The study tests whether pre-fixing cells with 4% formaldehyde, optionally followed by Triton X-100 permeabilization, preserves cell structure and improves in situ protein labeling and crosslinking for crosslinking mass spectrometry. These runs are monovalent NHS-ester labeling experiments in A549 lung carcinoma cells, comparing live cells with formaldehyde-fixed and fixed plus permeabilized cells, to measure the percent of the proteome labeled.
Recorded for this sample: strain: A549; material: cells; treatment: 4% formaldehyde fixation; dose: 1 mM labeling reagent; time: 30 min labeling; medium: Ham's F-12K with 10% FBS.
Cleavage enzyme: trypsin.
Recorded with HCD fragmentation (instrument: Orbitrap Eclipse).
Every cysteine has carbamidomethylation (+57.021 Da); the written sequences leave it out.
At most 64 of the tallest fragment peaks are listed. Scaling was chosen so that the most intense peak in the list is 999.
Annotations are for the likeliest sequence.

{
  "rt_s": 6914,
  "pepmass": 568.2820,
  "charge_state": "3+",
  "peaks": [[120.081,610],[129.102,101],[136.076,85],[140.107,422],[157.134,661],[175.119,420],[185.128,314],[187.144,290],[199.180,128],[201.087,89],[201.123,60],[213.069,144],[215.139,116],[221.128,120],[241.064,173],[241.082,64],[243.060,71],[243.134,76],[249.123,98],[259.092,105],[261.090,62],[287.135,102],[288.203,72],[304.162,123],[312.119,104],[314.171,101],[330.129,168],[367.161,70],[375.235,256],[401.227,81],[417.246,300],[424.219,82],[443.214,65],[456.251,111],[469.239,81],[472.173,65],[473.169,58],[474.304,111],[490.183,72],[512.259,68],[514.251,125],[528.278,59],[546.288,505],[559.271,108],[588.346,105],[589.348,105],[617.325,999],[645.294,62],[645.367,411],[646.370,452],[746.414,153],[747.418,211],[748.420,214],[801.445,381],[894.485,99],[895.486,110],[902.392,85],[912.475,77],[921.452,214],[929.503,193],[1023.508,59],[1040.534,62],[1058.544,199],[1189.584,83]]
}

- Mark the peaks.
  y1 +R = 175.12, y2 +E = 304.16, y3 +L = 417.25, y4 +E = 546.29, y5 +A = 617.33, y6 +K(+56.03) = 801.45, y6²⁺ = 401.23, y7 +Q = 929.50, y8 +E = 1058.54, y9 +M = 1189.58, b2 +AL = 185.13, b3 +E = 314.17, b4 +E = 443.21, b5 +A = 514.25, b6 +M = 645.29, b8 +EQ = 902.39, y2-NH3 = 287.14, y4-H2O = 528.28, y7-NH3 = 912.48, y7-H2O²⁺ = 456.25, y8-H2O = 1040.53, a2 = 157.13, EA internal = 201.09, LE-CO internal = 215.14, EE-H2O internal = 241.08, LE internal = 243.13, EE internal = 259.09, ME internal = 261.09, EEA-H2O internal = 312.12, EEA internal = 330.13

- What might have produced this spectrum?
  ALEEAMEQK(+56.03)AELER
Est. probability: 90%